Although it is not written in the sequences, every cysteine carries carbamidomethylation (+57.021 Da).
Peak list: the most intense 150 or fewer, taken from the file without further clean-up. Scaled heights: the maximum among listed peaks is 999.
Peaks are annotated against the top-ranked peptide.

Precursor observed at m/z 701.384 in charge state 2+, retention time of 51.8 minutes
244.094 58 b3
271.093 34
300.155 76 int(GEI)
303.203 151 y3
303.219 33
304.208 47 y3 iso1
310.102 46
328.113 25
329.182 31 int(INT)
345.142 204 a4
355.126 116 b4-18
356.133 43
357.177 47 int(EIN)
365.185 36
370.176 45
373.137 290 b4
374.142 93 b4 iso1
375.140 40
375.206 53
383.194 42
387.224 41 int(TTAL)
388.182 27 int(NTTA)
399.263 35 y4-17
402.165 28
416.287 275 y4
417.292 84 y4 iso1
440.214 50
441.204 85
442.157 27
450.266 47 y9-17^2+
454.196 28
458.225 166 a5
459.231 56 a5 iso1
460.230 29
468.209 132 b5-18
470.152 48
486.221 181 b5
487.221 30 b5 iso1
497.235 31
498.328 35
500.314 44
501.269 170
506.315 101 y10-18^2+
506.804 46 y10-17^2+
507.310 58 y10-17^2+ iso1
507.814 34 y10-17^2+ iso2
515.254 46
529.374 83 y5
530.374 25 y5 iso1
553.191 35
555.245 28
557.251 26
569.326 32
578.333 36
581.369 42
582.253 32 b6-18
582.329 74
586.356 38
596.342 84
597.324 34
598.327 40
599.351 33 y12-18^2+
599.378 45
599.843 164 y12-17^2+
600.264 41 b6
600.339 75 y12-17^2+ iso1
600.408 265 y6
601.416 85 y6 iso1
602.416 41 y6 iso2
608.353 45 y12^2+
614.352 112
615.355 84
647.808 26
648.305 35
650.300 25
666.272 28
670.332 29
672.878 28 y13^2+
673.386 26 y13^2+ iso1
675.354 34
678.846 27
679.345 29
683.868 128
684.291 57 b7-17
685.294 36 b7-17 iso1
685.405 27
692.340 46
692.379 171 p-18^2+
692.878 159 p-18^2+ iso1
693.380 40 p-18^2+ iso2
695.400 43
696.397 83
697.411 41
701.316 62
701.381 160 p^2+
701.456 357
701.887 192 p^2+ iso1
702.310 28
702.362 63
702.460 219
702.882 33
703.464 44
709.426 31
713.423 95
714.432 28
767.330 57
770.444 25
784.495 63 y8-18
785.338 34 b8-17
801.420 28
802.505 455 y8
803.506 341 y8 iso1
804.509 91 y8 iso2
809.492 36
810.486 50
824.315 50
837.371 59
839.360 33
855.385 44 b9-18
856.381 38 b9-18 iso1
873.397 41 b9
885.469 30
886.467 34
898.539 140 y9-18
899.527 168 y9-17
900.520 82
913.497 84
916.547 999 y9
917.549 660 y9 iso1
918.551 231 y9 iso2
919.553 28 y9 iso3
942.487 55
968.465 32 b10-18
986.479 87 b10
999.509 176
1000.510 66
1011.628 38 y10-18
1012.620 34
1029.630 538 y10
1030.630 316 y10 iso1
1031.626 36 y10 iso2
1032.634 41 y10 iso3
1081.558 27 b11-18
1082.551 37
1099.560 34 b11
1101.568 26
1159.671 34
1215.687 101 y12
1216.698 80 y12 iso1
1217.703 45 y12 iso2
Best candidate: GEGEINTTALLVGK (firm, 99%)
Formula: C60H104N16O22; Explained intensity: 67%; Backbone bonds with an ion: 10 of 13; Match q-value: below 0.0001; Measured neutral mass: 1400.753 Da; Residues the ladder does not order: V12-K14

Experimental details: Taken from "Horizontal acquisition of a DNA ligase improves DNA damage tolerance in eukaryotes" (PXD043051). The sample comes from Adineta vaga. Sample conditions: material: whole animal soluble protein extract. The digestion used trypsin. For these measurements the instrument was timsTOF Pro.